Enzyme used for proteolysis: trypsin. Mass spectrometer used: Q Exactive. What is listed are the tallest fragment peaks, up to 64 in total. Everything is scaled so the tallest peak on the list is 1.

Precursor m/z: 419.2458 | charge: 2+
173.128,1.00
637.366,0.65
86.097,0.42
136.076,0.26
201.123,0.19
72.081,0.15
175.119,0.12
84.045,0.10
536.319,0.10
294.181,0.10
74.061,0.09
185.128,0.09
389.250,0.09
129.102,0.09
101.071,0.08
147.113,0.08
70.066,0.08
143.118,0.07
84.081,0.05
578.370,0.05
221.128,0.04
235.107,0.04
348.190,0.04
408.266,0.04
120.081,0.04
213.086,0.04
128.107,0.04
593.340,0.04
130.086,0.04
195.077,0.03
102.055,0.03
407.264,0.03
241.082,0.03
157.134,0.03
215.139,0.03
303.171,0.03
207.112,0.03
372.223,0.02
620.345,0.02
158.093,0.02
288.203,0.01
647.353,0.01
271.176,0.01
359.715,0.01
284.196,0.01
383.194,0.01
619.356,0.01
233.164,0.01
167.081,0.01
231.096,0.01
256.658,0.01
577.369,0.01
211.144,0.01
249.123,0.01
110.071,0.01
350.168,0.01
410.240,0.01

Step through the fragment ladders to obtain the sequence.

The precursor, m/z 419.2458 with charge state 2+, has neutral mass 836.477 Da.

The y ladder begins at 19.018 (water plus a proton) and is read from the C-terminus:
y1 175.119: +156.101 = R
y2 288.203: +113.084 = L/I
y3 389.250: +101.047 = T
y4 536.319: +147.069 = F
y5 637.366: +101.047 = T
Between the last y ion and the whole peptide (MH+): 200.12 = a gap that may be L/I + S, or T + V (this step gives no order)

What the steps support is (200.12 Da)TFTLR; they leave the rest open. Any L could be I.

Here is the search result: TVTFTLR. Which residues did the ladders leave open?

TV accounts for the 200.12 gap (calc. 200.116).
The whole peptide comes to 836.476 Da, against 836.477 measured.

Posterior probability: 99%
Peak identities:
  72.081 imm(V)
  74.061 a1
  86.097 imm(L/I)
  120.081 imm(F)
  158.093 y1-17
  173.128 a2
  175.119 y1
  201.123 b2
  215.139 int(TL)
  221.128 int(TF-28)
  249.123 int(TF)
  271.176 y2-17
  288.203 y2
  348.190 int(VTF)
  350.168 int(TFT)
  359.715 y6-18^2
  372.223 y3-17
  389.250 y3
  410.240 p-18^2
  536.319 y4
  619.356 y5-18
  620.345 y5-17
  637.366 y5